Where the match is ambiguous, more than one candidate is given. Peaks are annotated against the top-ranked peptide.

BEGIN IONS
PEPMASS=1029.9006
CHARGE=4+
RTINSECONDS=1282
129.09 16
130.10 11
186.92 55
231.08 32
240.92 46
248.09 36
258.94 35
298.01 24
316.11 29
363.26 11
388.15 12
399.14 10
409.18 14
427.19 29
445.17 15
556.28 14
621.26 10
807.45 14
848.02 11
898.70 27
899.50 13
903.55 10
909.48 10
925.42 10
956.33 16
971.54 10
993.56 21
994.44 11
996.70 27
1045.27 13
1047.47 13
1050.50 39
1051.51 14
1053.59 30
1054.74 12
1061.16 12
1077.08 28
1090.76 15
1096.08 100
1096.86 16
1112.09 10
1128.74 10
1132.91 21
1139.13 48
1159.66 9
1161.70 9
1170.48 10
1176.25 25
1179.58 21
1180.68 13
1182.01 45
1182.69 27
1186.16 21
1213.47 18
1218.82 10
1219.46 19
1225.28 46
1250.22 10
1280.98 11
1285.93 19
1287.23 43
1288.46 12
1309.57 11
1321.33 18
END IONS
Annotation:
ion	m/z
y2 +TK	248.09
y3 +D	363.26
y5 +EE	621.26
y7 +GE	807.45
y9 +GE	993.56
y10 +G	1050.50
y11 +E	1179.58
y15 2+	848.02
y20 2+	1128.74
y21 2+ +D	1186.16
y22 2+ +K	1250.22
y23 2+ +A	1285.93
y24 2+ +A	1321.33
y29 3+	1077.08
y30 3+ +G	1096.08
y31 3+ +E	1139.13
y32 3+ +E	1182.01
y33 3+ +E	1225.28
y35 3+ +GE	1287.23
b2 +EE	258.94
b3 +G	316.11
b4 +E	445.17
b21 2+	1161.70
y1-H2O	129.09
b4-H2O	427.19
b5-H2O	556.28
a2	231.08
y9 isotope	994.44
y10 isotope	1051.51
y11 isotope	1180.68
Best hit: EEGEEEEGAEEEEAAKDESEDTKEEEEGGEGEEEDTK 0.99
PTMs: none; Monoisotopic mass: 4115.5742 Da; Error: -0.2 ppm; Intensity explained: 57%; Bond coverage: 21 of 36; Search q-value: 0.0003; Organism: Mus musculus; Precursor neutral mass: 4115.573 Da

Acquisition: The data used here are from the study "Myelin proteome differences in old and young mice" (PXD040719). Organism(s): Mus musculus. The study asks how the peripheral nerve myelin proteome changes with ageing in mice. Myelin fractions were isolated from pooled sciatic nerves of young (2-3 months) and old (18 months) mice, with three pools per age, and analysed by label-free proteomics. The sample: strain: C57BL/6J; material: sciatic nerve myelin fraction (pooled nerves); extract: myelin isolated by sucrose gradient ultracentrifugation. The digesting enzyme was trypsin. Peptides were fragmented with HCD and the spectra were recorded on Orbitrap Fusion Lumos. Fragment masses are of low resolution, good to about 0.5 m/z.